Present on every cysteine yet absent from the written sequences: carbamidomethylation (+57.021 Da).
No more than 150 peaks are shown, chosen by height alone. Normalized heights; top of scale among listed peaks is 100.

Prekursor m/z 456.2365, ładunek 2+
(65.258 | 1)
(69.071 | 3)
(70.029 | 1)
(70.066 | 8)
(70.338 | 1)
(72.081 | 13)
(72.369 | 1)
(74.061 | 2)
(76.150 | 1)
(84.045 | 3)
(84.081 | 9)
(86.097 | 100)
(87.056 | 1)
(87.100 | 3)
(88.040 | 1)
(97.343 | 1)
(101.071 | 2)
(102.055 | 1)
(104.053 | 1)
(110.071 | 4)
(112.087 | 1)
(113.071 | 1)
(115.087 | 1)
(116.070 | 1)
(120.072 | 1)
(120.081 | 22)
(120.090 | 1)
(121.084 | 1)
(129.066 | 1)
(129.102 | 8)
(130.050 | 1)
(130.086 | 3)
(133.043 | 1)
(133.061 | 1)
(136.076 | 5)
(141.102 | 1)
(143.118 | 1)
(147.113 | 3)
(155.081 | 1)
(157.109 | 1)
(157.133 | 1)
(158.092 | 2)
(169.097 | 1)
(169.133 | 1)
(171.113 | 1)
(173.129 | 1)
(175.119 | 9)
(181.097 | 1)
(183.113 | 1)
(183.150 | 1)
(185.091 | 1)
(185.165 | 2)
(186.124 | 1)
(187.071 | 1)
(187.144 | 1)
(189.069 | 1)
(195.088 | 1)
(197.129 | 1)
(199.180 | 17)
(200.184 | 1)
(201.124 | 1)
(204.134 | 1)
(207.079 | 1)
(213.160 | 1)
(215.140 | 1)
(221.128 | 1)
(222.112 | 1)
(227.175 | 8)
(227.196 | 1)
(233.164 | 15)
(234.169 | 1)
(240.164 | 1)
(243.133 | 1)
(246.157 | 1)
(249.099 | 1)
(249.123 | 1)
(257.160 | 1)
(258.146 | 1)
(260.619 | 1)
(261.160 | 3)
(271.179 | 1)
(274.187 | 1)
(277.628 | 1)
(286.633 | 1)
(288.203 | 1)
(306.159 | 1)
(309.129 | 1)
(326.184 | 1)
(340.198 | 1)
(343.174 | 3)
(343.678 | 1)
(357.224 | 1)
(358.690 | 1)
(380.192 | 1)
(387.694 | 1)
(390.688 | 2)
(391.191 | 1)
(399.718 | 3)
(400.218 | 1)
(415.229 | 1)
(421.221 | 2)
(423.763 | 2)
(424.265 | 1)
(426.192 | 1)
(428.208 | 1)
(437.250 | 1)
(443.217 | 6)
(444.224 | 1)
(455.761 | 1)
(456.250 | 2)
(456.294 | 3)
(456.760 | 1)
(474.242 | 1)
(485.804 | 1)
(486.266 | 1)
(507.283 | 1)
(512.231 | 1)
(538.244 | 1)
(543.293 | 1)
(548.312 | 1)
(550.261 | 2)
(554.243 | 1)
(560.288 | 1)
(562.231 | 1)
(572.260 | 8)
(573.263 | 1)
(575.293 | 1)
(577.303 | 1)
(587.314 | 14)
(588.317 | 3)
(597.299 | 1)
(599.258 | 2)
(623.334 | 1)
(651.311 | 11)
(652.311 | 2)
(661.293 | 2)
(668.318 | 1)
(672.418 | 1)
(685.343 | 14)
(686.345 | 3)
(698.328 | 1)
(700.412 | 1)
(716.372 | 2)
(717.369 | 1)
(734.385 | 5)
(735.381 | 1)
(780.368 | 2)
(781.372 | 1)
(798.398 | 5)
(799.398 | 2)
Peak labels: 86.097 -> immonium L/I; 120.081 -> immonium F; 233.164 -> a2; 587.314 -> y5-CH4SO; 72.081 -> immonium V; 651.311 -> y5; 175.119 -> y1; 734.385 -> y6-CH4SO; 261.160 -> b2; 588.317 -> y5-CH4SO 13C; 87.100 -> immonium L/I 13C; 84.045 -> immonium E-H2O; 550.261 -> y4; 652.311 -> y5 13C; 74.061 -> immonium T; 390.688 -> y6-H2O²⁺; 421.221 -> y3; 780.368 -> y6-H2O; 158.092 -> y1-NH3; 112.087 -> immonium R-NH3; 234.169 -> a2 13C; 357.224 -> y3-CH4SO; 102.055 -> immonium E; 486.266 -> y4-CH4SO; 121.084 -> immonium F 13C; 104.053 -> immonium M; 249.123 -> internal FT; 274.187 -> y2; 781.372 -> y6-H2O 13C; 257.160 -> y2-NH3; 221.128 -> internal FT-CO; 391.191 -> y6-H2O²⁺ 13C; 157.109 -> y1-H2O
Interpretation: IFTEM(ox)VR (confidence 99%)
Elemental formula: C40H66N10O12S
Monoisotopic mass: 910.4582 Da
Share of listed intensity explained: 56%
Bond coverage: 5 of 6
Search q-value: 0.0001
Order not shown by the fragments: I1-F2

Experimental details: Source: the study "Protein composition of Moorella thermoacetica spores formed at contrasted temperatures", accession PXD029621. Origin (species): Moorella thermoacetica ATCC 39073. The sample: strain: ATCC 39073; material: spores; treatment: sporulation at 55 °C; medium: meat liver agar; extract: total spore protein extract. Proteins were digested with trypsin. The mass spectrometer used was Exactive Plus, with HCD as the fragmentation method.